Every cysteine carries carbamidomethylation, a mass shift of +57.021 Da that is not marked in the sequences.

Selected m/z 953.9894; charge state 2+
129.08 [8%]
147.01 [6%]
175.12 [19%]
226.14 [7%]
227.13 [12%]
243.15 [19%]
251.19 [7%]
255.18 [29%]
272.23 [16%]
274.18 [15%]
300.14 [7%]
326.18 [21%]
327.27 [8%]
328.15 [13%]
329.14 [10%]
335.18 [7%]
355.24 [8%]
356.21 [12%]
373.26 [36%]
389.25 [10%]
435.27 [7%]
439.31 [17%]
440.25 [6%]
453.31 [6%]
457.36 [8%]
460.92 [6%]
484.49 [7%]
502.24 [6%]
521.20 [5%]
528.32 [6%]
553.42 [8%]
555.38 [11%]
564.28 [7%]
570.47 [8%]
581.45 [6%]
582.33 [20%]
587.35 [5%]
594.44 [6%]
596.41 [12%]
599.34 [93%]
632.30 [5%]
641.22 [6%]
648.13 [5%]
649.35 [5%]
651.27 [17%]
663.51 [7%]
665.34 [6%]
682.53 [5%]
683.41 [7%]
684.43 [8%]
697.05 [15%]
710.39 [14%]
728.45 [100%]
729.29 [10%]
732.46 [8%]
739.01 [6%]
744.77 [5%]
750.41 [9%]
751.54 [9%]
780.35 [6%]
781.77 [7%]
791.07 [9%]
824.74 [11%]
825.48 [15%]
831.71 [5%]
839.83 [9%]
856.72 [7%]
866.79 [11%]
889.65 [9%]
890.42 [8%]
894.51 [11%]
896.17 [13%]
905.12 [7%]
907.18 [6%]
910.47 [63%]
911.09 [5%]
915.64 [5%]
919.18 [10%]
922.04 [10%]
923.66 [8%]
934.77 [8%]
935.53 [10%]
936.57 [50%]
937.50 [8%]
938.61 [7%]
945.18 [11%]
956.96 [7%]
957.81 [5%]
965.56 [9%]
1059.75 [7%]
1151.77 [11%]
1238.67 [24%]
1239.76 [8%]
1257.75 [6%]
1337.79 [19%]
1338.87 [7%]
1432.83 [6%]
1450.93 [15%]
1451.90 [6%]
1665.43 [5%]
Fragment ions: 129.08 y1-H2O | 147.01 y1 | 226.14 b2-NH3 | 243.15 b2 | 326.18 b3-H2O | 335.18 y3 | 439.31 b4-H2O | 457.36 b4 | 553.42 b5-NH3 | 570.47 b5 | 728.45 a7 | 732.46 y7-H2O | 750.41 y7 | 945.18 parent-H2O^2 | 965.56 y10 | 1151.77 y12 | 1238.67 y13 | 1239.76 y13+i | 1337.79 y14 | 1338.87 y14+i | 1432.83 y15-H2O | 1450.93 y15 | 1451.90 y15+i
Best match: NQTIIVSGESGAGKTETSK (prob. 99%)
PTMs: none | Elemental formula: C78H135N23O32 | Intensity explained: 28% | Bond coverage: 9 of 18 | Source protein: Myosin J (TGME49_257470, A0A125YHI7) | Location: 289-307 | Taxon: Toxoplasma gondii

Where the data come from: The analysed material came from Toxoplasma gondii. Digestion enzyme: trypsin. Instrument of acquisition: Orbitrap Eclipse. Fragments were measured at unit resolution, so match them within 0.5 m/z.